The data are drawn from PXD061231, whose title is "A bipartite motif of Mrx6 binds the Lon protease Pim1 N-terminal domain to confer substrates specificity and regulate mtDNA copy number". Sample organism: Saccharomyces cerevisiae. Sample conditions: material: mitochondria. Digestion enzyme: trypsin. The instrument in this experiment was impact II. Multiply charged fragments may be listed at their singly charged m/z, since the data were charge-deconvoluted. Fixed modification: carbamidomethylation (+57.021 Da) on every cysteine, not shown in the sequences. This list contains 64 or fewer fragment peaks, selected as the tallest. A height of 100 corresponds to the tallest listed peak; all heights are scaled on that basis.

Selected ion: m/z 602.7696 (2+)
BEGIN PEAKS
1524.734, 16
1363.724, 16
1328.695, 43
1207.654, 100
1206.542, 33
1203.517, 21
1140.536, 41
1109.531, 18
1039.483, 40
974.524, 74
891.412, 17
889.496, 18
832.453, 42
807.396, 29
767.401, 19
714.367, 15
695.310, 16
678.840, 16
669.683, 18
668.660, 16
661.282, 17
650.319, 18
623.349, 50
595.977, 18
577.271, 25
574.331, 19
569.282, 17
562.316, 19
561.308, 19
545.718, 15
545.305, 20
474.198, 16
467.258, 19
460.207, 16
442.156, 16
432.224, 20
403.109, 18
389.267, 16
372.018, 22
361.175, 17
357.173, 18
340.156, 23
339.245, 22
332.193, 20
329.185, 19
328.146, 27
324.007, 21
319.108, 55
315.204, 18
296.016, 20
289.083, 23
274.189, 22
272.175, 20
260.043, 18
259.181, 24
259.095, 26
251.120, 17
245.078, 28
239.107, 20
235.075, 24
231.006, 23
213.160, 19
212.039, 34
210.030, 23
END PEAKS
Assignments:
y(3) 432.224
y(4) 545.305
y(6) 807.396
b(2) 235.075
y(8)-H2O 1039.483
Peptide: M(+15.99)SYDFLEQR
Probability: 90%
PTMs: oxidation on M1 | Mass error: +1.3 ppm | Cleavages seen: 4 of 8 | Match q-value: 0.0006 | Source protein: Large ribosomal subunit protein mL38 (MRPL35, Q06678) | Position in protein: 76-84 | Taxon: Saccharomyces cerevisiae | Measured neutral mass: 1203.525 Da | Residues whose order the peaks leave open: M1-S2, D4-F5, E7-R9